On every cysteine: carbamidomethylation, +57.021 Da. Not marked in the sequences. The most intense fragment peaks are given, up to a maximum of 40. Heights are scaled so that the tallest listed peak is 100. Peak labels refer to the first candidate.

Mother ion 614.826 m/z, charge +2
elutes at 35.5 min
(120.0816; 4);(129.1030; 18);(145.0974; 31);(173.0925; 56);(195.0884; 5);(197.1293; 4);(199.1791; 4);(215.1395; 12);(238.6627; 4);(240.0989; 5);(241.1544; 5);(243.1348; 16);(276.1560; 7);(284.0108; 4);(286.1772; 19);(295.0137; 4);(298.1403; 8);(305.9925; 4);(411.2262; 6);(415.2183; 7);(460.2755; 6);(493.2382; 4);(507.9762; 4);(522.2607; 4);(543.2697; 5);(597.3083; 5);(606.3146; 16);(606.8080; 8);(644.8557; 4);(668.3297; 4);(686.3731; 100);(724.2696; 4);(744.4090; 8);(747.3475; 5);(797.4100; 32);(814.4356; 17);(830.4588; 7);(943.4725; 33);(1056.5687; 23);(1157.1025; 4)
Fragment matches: [(276.1560, "y2"), (460.2755, "y4"), (686.3731, "y6"), (814.4356, "y7"), (943.4725, "y8"), (1056.5687, "y9"), (173.0925, "b2"), (286.1772, "b3"), (415.2183, "b4"), (543.2697, "b5"), (129.1030, "y1-H2O"), (797.4100, "y7-NH3"), (145.0974, "a2"), (606.3146, "parent-NH3++"), (215.1395, "int. LQ[+0.9840]-CO"), (243.1348, "int. LQ[+0.9840]"), (298.1403, "int. PEA"), (411.2262, "int. PEAI")]
Candidate: TALQ[+0.9840]QPEAIEK
Conf.: 99%
Not ruled out: -
Formula: C53H89N13O20
Bond coverage: 6 of 10
Taxon: Homo sapiens
Observed mass: 1227.637 Da
Residues the ladder does not order: T1-A2, P6-E7, A8-I9, E10-K11

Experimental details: Sample origin: Homo sapiens. Digestion enzyme: trypsin. Ion dissociation was performed by HCD.